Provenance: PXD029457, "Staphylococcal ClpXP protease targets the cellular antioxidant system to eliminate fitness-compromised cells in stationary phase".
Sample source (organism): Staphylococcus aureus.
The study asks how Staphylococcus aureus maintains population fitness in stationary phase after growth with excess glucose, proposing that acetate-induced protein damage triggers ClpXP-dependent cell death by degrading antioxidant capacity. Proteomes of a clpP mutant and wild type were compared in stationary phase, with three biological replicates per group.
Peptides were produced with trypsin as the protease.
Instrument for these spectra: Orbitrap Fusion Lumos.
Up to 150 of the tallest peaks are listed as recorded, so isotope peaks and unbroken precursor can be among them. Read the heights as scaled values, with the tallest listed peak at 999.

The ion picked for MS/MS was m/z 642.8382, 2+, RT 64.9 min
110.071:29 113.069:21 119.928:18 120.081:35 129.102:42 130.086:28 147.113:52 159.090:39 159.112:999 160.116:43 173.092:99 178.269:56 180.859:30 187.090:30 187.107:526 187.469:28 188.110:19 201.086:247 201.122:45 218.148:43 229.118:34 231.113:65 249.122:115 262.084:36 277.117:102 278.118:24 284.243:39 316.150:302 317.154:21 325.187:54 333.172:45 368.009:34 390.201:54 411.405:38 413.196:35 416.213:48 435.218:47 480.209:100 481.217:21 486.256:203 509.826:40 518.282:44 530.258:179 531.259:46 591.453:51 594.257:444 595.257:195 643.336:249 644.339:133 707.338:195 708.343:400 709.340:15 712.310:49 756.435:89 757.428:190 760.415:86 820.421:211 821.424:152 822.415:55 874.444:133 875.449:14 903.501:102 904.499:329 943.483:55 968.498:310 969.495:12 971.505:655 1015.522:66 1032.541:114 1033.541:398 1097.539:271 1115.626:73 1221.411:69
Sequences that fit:
* AELPNLEEELK: weak, 50%
* AELPNIEEELK: weak, 50%
I/L variants: identical fragment masses.
What each peak is (first sequence):
  129.102 y1-H2O
  130.086 y1-NH3
  147.113 y1
  173.092 a2
  201.086 b2
  486.256 y8²⁺
  518.282 y4
  760.415 y6
  874.444 y7
  875.449 y7 13C
  971.505 y8